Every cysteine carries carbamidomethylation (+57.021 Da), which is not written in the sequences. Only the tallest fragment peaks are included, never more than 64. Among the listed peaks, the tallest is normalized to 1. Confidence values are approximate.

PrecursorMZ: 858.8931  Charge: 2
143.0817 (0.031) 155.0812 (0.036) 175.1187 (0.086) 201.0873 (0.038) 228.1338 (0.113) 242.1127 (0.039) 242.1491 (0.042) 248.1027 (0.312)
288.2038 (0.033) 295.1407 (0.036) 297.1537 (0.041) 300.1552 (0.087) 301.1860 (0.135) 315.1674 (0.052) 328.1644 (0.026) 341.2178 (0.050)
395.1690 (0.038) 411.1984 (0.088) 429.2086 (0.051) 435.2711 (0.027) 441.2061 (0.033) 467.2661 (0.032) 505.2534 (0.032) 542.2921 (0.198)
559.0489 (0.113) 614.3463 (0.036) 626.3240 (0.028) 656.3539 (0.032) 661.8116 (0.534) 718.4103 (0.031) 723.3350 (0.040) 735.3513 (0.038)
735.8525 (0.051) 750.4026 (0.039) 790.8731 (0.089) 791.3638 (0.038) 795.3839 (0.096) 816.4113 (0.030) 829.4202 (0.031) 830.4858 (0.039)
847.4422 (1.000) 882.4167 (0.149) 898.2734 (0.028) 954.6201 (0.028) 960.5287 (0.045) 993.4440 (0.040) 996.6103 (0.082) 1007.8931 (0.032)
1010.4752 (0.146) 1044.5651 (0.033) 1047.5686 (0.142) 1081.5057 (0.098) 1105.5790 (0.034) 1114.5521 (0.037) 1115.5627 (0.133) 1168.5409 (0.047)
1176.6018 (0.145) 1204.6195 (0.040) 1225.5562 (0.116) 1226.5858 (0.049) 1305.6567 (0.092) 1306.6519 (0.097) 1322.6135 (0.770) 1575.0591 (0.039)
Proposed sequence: (carb)-GFFPGSAQSCEAFLR (high)
Mods: carbamylation on the N-terminus | Theoretical neutral mass: 1715.7726 Da | Share of listed intensity explained: 42% | Bonds covered: 11 of 14 | From protein: Lysine-specific demethylase 4A (KDM4A, O75164) | Position in protein: 225-239 | Measured neutral mass: 1715.772 Da
Ion assignments: y(1) 175.12, y(2) 288.20, y(3) 435.27, y(6) 795.38, y(7) 882.42, y(8) 1010.48, y(9) 1081.51, y(10) 1168.54, y(11) 1225.56, y(12) 1322.61, y(12) 2+ 661.81, y(13) 2+ 735.35, b(2) 248.10, b(3) 395.17, y(8)-NH3 993.44, internal PGS 242.11, internal PGSAQ 441.21, y(13) 2+ 13C 735.85

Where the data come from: The sample comes from Homo sapiens. Urea lysis, TCEP/iodoacetamide, Lys-C then trypsin digestion, C18 desalting, hSAX fractionation pooled into 4 fractions; nanoLC C18 50 cm, 220 min gradient, Q Exactive Top10 HCD, label-free quantification. The peptides come from proteins digested with trypsin. Tandem mass spectra were obtained by HCD.